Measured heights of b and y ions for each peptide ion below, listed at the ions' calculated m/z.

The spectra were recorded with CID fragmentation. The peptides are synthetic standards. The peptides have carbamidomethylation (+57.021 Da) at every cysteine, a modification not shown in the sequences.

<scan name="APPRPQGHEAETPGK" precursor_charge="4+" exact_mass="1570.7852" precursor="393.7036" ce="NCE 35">
<mz>147.11 151.10 169.10 201.62 204.13 211.63 260.16 266.14 266.15 290.14 301.19 301.66 309.15 324.17 324.18 347.85 351.84 352.70 366.18 384.19 390.86 402.23 421.23 422.25 424.54 434.71 436.22 463.22 475.90 500.92 519.30 521.26 527.25 531.28 575.78 585.79 602.31 636.31 647.36 684.84 702.35 704.38 713.35 731.36 750.88 868.42 925.44</mz>
<intensity>10 2 568 9 4 14 2 8 8 3 49 49 3 58 58 74 79 8 50 83 1 83 63 14 10 12 20 131 22 999 13 9 4 41 36 25 34 27 1 1 3 1 2 20 1 1 1</intensity>
<ion>"y1" "y3 2+" "b2" "y4 2+" "y2" "b4 2+" "b5 2+" "y5 2+" "b3" "y8 3+" "y3" "y6 2+" "y9 3+" "b9 3+" "b6 2+" "b10 3+" "y10 3+" "b7 2+" "y7 2+" "y11 3+" "b11 3+" "y4" "b8 2+" "b4" "b12 3+" "y8 2+" "y12 3+" "y9 2+" "b14 3+" "y14 3+" "b5" "b10 2+" "y10 2+" "y5" "y11 2+" "b11 2+" "y6" "b12 2+" "b6" "b13 2+" "y13 2+" "b7" "b14 2+" "y7" "y14 2+" "y8" "y9"</ion>
</scan>

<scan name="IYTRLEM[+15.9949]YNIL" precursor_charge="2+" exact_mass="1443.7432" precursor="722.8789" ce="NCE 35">
<mz>245.19 277.15 324.20 359.23 378.20 388.72 522.29 534.28 534.30 584.81 600.79 647.39 657.33 666.34 669.33 776.43 798.37 911.45 923.47 1067.56 1086.53 1168.60 1200.57 1313.66 1331.67</mz>
<intensity>18 4 1 7 1 1 19 9 9 1 514 20 999 5 11 27 3 3 59 2 36 8 107 7 1</intensity>
<ion>"y2" "b2" "b5 2+" "y3" "b3" "b6 2+" "y4" "y8 2+" "b4" "y9 2+" "b9 2+" "b5" "b10 2+" "y10 2+" "y5" "b6" "y6" "y7" "b7" "y8" "b8" "y9" "b9" "b10" "y10"</ion>
</scan>

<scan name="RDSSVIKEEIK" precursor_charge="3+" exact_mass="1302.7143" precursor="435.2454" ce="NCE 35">
<mz>147.11 195.12 223.60 260.20 272.14 273.14 323.69 329.68 359.17 380.23 389.24 393.73 446.20 458.25 473.28 516.80 518.28 522.77 545.27 579.31 646.38 658.35 759.46 786.45 858.53 915.49 945.56 1032.59 1044.53</mz>
<intensity>111 31 10 661 38 4 70 4 9 79 35 24 125 88 10 110 237 999 506 124 241 681 99 49 4 4 1 2 3</intensity>
<ion>"y1" "y3 2+" "b4 2+" "y2" "b2" "b5 2+" "y5 2+" "b6 2+" "b3" "y6 2+" "y3" "b7 2+" "b4" "b8 2+" "y8 2+" "y9 2+" "y4" "b9 2+" "b5" "b10 2+" "y5" "b6" "y6" "b7" "y7" "b8" "y8" "y9" "b9"</ion>
</scan>

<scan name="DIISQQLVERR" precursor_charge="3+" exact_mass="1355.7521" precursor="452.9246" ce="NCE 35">
<mz>166.11 175.12 229.12 280.17 331.22 336.71 342.20 400.74 429.23 460.26 464.77 508.29 557.29 559.33 564.83 621.37 685.35 798.44 1026.55</mz>
<intensity>2 1 97 4 2 2 21 5 3 1 16 162 3 1 999 1 1 1 1</intensity>
<ion>"y2 2+" "y1" "b2" "y4 2+" "y2" "y5 2+" "b3" "y6 2+" "b4" "y3" "y7 2+" "y8 2+" "b5" "y4" "y9 2+" "y10 2+" "b6" "b7" "b9"</ion>
</scan>

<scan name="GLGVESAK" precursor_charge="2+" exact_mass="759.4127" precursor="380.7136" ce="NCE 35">
<mz>147.11 171.11 218.15 228.13 267.15 295.66 305.18 327.20 352.20 434.22 456.25 533.29 543.28 590.31 614.31 703.40</mz>
<intensity>28 259 6 26 10 15 20 70 90 128 15 48 6 999 18 3</intensity>
<ion>"y1" "b2" "y2" "b3" "y5 2+" "y6 2+" "y3" "b4" "y7 2+" "y4" "b5" "y5" "b6" "y6" "b7" "y7"</ion>
</scan>

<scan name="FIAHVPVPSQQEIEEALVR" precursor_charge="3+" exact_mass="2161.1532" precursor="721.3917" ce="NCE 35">
<mz>229.66 235.13 261.16 274.19 294.18 332.20 333.19 387.27 458.31 469.26 474.77 479.76 538.80 543.79 568.32 587.35 602.83 607.82 651.34 665.38 667.35 699.86 716.39 723.89 749.40 764.45 788.41 797.93 829.48 847.46 852.93 861.50 888.45 915.99 944.99 948.53 951.51 958.52 994.53 1008.05 1076.59 1086.58 1204.65 1214.64 1301.67 1333.69 1398.72 1446.77</mz>
<intensity>10 6 19 93 9 7 5 109 167 21 34 8 72 48 155 187 182 69 21 64 439 999 194 7 11 569 221 61 291 46 312 16 276 17 367 51 113 199 336 19 39 112 10 9 10 17 6 3</intensity>
<ion>"y4 2+" "b4 2+" "b2" "y2" "y5 2+" "b3" "b6 2+" "y3" "y4" "b4" "b9 2+" "y8 2+" "b10 2+" "y9 2+" "b5" "y5" "b11 2+" "y10 2+" "y11 2+" "b6" "b12 2+" "y12 2+" "y6" "b13 2+" "y13 2+" "b7" "b14 2+" "y14 2+" "y7" "y15 2+" "b15 2+" "b8" "b16 2+" "y16 2+" "b17 2+" "b9" "y17 2+" "y8" "b18 2+" "y18 2+" "b10" "y9" "b11" "y10" "y11" "b12" "y12" "b13"</ion>
</scan>

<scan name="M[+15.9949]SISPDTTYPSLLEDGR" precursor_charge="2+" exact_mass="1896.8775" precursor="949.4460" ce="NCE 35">
<mz>347.17 348.16 435.19 443.74 476.21 525.27 532.24 575.79 589.29 626.31 647.27 683.83 702.38 732.35 748.32 775.87 789.41 832.41 849.37 886.46 1012.43 1049.53 1109.48 1150.57 1196.51 1251.62 1309.60 1366.65 1422.68 1463.70 1550.73 1551.72 1663.82 1666.75 1723.77 1750.85</mz>
<intensity>25 55 75 2 58 3 7 1 122 2 33 7 31 90 24 93 41 39 63 999 226 268 11 141 22 108 53 31 58 610 373 94 20 31 5 1</intensity>
<ion>"y3" "b3" "b4" "y8 2+" "y4" "y9 2+" "b5" "y10 2+" "y5" "y11 2+" "b6" "y12 2+" "y6" "y13 2+" "b7" "y14 2+" "y7" "y15 2+" "b8" "y8" "b9" "y9" "b10" "y10" "b11" "y11" "b12" "y12" "b13" "y13" "y14" "b14" "y15" "b15" "b16" "y16"</ion>
</scan>

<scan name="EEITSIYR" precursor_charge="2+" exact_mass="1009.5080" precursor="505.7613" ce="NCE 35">
<mz>175.12 259.09 320.18 338.18 372.18 376.72 441.24 451.27 473.22 538.30 560.26 639.35 673.34 752.43 836.40 881.47</mz>
<intensity>117 70 28 999 46 177 68 301 83 773 7 687 23 165 21 19</intensity>
<ion>"y1" "b2" "y5 2+" "y2" "b3" "y6 2+" "y7 2+" "y3" "b4" "y4" "b5" "y5" "b6" "y6" "b7" "y7"</ion>
</scan>

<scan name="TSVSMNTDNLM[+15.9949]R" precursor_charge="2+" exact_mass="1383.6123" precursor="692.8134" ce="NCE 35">
<mz>288.16 322.15 375.19 383.18 435.24 505.72 506.23 549.24 549.28 598.77 620.27 664.31 721.32 765.36 836.35 879.40 950.39 1010.44 1063.47 1097.47 1196.54 1210.51 1283.57</mz>
<intensity>41 22 55 10 38 79 95 433 433 702 203 126 24 84 30 213 31 311 33 999 70 81 4</intensity>
<ion>"b3" "y2" "b4" "y6 2+" "y3" "y8 2+" "b5" "y9 2+" "y4" "y10 2+" "b6" "y5" "b7" "y6" "b8" "y7" "b9" "y8" "b10" "y9" "y10" "b11" "y11"</ion>
</scan>

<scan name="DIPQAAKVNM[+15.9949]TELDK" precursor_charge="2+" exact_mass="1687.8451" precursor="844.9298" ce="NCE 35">
<mz>262.14 326.17 375.22 412.24 454.23 469.26 483.23 504.27 525.27 542.78 547.28 582.80 593.30 596.30 605.31 618.32 657.82 682.35 714.36 724.40 730.87 752.35 771.88 787.42 823.47 866.39 937.51 965.46 1084.55 1093.56 1164.59 1185.59 1235.63 1314.64 1363.69 1427.72 1460.74 1542.75</mz>
<intensity>13 2 33 7 2 1 7 12 22 1 2 3 1 30 22 10 82 15 12 8 999 14 6 466 58 81 16 117 11 89 99 5 72 44 16 21 25 38</intensity>
<ion>"y2" "b3" "y3" "b8 2+" "b4" "b9 2+" "y8 2+" "y4" "b5" "b10 2+" "y9 2+" "y10 2+" "b11 2+" "b6" "y5" "y11 2+" "b12 2+" "y12 2+" "b13 2+" "b7" "y13 2+" "y6" "b14 2+" "y14 2+" "b8" "y7" "b9" "y8" "b10" "y9" "y10" "b11" "y11" "b12" "y12" "b13" "y13" "b14"</ion>
</scan>